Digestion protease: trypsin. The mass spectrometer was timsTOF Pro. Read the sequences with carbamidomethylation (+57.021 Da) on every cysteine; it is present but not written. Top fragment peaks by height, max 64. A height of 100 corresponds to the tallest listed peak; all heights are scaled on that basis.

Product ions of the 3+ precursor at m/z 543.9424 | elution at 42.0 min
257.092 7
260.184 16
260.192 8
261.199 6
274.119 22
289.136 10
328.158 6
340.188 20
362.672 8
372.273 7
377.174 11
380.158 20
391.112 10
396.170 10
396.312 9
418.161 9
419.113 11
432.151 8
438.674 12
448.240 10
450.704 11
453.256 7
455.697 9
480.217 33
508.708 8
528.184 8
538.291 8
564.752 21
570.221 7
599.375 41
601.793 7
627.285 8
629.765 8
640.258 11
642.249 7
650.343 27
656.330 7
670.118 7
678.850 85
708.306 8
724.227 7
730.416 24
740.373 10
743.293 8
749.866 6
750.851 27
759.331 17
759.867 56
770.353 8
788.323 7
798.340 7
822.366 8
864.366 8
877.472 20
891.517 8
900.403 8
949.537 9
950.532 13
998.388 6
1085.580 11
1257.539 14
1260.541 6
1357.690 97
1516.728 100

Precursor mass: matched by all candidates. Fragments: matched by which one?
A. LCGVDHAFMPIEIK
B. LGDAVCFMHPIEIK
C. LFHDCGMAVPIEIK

Best fit: A
Counting the matched b and y ions gives 11 for A, 4 for B and 4 for C.

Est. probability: 99%
Identified fragments:
ion	m/z
y5	599.375
y6	730.416
y9	1085.580
y11^2+	650.343
y12^2+	678.850
y13	1516.728
b2	274.119
b7^2+	377.174
b8	900.403
b8^2+	450.704
b10^2+	564.752
y13-H2O^2+	749.866
internal PIE	340.188
internal CGVD	432.151